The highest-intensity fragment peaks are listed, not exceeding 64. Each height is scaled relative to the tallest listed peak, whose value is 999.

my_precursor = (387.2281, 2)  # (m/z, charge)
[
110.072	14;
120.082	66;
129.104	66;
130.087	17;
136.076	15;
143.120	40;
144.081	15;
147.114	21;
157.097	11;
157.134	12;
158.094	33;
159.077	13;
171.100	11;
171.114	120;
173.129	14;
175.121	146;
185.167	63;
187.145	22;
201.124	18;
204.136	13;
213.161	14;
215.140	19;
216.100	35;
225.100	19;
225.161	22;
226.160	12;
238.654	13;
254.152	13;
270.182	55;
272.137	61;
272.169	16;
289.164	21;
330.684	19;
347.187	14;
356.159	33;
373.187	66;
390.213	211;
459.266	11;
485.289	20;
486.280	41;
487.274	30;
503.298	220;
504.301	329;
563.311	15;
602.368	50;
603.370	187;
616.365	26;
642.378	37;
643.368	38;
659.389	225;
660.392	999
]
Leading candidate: TLRGGGGR (85%)
Modifications: none
Formula: C30H56N14O10
Mass error: +14.5 ppm
Bond coverage: 3 of 7
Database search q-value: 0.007
Protein's organism: Homo sapiens
Neutral mass: 772.442 Da
Order not fixed by the main ion series: T1-L2, R3-G5
Assignments:
158.094  y1-NH3
175.121  y1
187.145  a2
215.140  b2
272.137  y3-NH3
289.164  y3
485.289  b5

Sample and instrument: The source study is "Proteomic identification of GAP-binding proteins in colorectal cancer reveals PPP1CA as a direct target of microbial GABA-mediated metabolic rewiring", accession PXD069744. Material from Homo sapiens was analysed. The sample: strain: RKO; material: cell lysate; health: colorectal cancer; treatment: vehicle (DMSO). Enzyme: trypsin. Fragmentation by HCD; spectra measured on Orbitrap Fusion Lumos.